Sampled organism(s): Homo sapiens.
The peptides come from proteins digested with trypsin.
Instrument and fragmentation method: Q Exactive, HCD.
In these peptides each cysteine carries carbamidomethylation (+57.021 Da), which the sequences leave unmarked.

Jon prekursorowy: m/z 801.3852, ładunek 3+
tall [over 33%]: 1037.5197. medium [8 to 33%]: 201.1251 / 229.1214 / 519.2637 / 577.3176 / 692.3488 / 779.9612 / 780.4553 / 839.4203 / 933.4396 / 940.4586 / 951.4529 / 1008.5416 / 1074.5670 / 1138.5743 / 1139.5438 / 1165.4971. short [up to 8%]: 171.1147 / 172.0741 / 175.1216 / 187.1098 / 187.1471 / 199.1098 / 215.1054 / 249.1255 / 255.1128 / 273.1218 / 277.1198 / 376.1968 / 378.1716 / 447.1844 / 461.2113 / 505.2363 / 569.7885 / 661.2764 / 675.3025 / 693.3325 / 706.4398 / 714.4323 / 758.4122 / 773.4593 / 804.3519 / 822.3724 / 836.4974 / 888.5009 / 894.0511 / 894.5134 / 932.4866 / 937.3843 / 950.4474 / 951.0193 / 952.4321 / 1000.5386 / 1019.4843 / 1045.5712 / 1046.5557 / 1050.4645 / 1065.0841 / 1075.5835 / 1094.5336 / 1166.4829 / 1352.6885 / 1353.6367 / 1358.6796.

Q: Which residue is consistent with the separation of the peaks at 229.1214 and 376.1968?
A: The spacing of 147.0754 matches phenylalanine (F), whose residue mass is 147.0684.

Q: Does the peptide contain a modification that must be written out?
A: No, none to report.

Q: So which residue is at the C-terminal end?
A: Residue: arginine (R).

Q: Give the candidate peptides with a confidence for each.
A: VEFETSEEVDVTPTFDTMGLR (99%)

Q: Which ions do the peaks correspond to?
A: 171.1147 GL internal | 175.1216 y1 | 187.1098 VD-28 internal | 199.1098 TP internal | 201.1251 a2 | 215.1054 VD internal | 229.1214 b2 | 249.1255 TF internal | 277.1198 EF internal | 376.1968 b3 | 378.1716 FET internal | 461.2113 PTFD internal | 505.2363 b4 | 519.2637 y9^2 | 569.7885 y10^2 | 577.3176 y5 | 675.3025 b6-18 | 692.3488 y6 | 804.3519 b7-18 | 822.3724 b7 | 839.4203 y7 | 940.4586 y8 | 1037.5197 y9 | 1050.4645 b9 | 1138.5743 y10 | 1165.4971 b10 | 1352.6885 y12

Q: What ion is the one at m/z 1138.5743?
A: The ion observed at m/z 1138.5743 is y10. It represents the last 10 residues (TPTFDTMGLR), charge 1+.